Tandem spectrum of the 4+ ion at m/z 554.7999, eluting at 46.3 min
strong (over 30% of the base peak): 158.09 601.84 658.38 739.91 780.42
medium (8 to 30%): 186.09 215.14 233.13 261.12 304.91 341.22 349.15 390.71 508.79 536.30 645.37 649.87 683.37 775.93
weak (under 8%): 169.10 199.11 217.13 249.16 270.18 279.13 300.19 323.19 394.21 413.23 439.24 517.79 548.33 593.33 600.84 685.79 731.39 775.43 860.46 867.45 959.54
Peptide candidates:
  RQQPKPTPTPAFSPFSQFR-(amid) 0.90
PTMs: amidation on the C-terminus; Chemical formula: C102H154N30O26; Calculated monoisotopic mass: 2215.1651 Da; Error: +2.5 ppm; Explained intensity: 29%; Bond coverage: 7 of 18; Measured neutral mass: 2215.170 Da; Order taken from the database: R1-Q3, P4-T9, P10-A11, S16-R19
Assignments:
536.30 → y4
683.37 → y5
780.42 → y6
390.71 → y6++
867.45 → y7
413.23 → b3
517.79 → b9++
601.84 → b11++
508.79 → b9-H2O++
593.33 → b11-NH3++

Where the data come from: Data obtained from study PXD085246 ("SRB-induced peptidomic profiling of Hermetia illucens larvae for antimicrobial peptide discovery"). The sample was sourced from Hermetia illucens. Sample conditions: material: whole larvae; time: fifth-instar larvae, 24 h after challenge; treatment: untreated control; extract: 8 M urea lysate, ultrafiltration filtrate (peptides). No protease was used to prepare these peptides. Instrument: Q Exactive HF-X, HCD.